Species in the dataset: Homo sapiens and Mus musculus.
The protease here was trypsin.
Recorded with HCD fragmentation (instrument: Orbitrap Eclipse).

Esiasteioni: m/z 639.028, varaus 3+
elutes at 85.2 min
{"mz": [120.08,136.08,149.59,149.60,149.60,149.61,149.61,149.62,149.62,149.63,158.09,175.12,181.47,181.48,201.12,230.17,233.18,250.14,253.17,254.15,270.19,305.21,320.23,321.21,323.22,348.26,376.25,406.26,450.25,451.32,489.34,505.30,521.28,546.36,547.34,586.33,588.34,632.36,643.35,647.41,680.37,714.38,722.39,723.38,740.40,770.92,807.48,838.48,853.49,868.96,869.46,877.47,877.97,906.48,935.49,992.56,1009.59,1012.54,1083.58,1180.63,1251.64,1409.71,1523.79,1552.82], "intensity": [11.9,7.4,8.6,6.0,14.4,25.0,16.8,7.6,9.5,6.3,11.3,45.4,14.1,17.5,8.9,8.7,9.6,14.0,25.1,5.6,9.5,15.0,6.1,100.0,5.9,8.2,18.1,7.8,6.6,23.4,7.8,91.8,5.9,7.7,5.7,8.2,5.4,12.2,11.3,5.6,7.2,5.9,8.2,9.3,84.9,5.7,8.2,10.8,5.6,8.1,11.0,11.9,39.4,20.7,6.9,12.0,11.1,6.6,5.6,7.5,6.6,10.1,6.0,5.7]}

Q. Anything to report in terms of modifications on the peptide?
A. Yes. What should be reported: a TMTpro tag on the N-terminus and deamidation on N7.

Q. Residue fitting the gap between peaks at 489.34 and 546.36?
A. The match is glycine (G): gap 57.02, residue mass 57.02.

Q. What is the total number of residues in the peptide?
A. It has 17 residues.

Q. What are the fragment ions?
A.
  158.09 y1-17
  175.12 y1
  270.19 y2-18
  305.21 cleaved tag
  348.26 a1
  376.25 b1
  489.34 b2
  505.30 y10^2+
  546.36 b3
  586.33 y6
  588.34 b9^2+
  643.35 y7
  647.41 b4
  722.39 y8-18
  723.38 y8-17
  740.40 y8
  906.48 b7
  992.56 y10-17
  1009.59 y10
  1251.64 y13-17
  1409.71 y15-17

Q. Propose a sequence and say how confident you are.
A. (+304.21)-ALGTSGN(+0.98)LRPGPSGGLR 0.99